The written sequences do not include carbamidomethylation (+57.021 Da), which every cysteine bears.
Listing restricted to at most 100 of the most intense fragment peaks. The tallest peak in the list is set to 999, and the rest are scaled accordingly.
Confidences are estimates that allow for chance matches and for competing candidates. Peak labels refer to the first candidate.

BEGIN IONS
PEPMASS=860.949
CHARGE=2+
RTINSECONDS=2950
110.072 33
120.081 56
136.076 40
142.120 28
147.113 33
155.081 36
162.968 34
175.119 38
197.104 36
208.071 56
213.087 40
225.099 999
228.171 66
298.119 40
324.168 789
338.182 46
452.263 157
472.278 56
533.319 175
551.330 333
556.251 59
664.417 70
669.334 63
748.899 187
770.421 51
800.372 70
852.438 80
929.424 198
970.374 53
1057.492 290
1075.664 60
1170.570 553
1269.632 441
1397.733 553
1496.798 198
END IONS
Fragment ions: 175.119 (y1 +R) | 338.182 (y2 +Y) | 556.251 (y4 +SM) | 669.334 (y5 +L) | 800.372 (y6 +M) | 929.424 (y7 +E) | 1057.492 (y8 +Q) | 1170.570 (y9 +L) | 1269.632 (y10 +V) | 1397.733 (y11 +K) | 1496.798 (y12 +V) | 748.899 (y12++) | 225.099 (b2 +SH) | 324.168 (b3 +V) | 452.263 (b4 +K) | 551.330 (b5 +V) | 664.417 (b6 +L) | 533.319 (b5-H2O) | 197.104 (a2) | 852.438 (precursor-NH3++) | 228.171 (int VK) | 110.072 (immonium H) | 136.076 (immonium Y)
Best hit: SHVKVLQEMLSMYR
P(correct): 0.99
Monoisotopic mass: 1719.8800 Da
Backbone bonds with an ion: 11 of 13
Protein's organism: Homo sapiens

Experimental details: Sample source (organism): Homo sapiens. The protease here was trypsin. For these spectra the fragmentation method was HCD.